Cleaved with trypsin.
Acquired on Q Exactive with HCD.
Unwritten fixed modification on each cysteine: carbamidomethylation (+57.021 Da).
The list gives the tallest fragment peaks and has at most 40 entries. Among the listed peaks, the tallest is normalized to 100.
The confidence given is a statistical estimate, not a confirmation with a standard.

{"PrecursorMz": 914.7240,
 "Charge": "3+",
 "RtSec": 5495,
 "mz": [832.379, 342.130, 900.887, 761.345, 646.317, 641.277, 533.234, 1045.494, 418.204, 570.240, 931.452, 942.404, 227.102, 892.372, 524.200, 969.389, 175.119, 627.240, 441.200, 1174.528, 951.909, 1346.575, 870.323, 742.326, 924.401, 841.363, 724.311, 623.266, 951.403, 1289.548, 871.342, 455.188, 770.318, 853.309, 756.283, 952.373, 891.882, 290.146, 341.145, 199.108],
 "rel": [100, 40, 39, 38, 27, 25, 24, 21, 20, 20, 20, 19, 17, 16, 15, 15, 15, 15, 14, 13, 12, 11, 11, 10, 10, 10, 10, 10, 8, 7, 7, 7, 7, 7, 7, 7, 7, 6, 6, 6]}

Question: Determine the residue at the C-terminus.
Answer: Residue: arginine (R).

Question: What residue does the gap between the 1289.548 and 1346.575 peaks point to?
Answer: The difference is 57.027, which corresponds to glycine (G), residue mass 57.021.

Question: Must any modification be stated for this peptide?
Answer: No, none.

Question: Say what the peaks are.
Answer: y1 175.119 | y2 290.146 | y3 418.204 | y4 533.234 | y5 646.317 | y6 761.345 | y7 832.379 | y8 931.452 | y9 1045.494 | y10 1174.528 | y11 1289.548 | y12 1346.575 | y16^2+ 900.887 | y17^2+ 951.403 | b6 641.277 | b7 770.318 | b8 841.363 | b9 942.404 | y16-18^2+ 891.882 | y16-17^2+ 892.372 | b5-18 524.200 | b6-18 623.266 | b9-18 924.401 | a7 742.326 | int(TP) 199.108 | int(PE) 227.102 | int(PEN) 341.145 | int(PED) 342.130 | int(PEDV) 441.200 | int(PENN) 455.188 | int(PEDVE) 570.240 | int(PENNGD) 627.240 | y17^2+ M+1 951.909

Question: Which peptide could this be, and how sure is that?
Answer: EAPEDVEATPENNGDENVADLDQDR - 99%

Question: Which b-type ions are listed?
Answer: b6, b7, b8 and b9.

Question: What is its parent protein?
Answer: Ribosome quality control complex subunit NEMF (NEMF, A0A8V0Z307, Gallus gallus), residues 713 to 737.

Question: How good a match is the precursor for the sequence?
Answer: Calculated m/z 914.7251 implies an error of -1.3 ppm.

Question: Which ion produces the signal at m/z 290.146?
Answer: Identity of m/z 290.146: y2 - the last 2 residues (DR), charge 1+.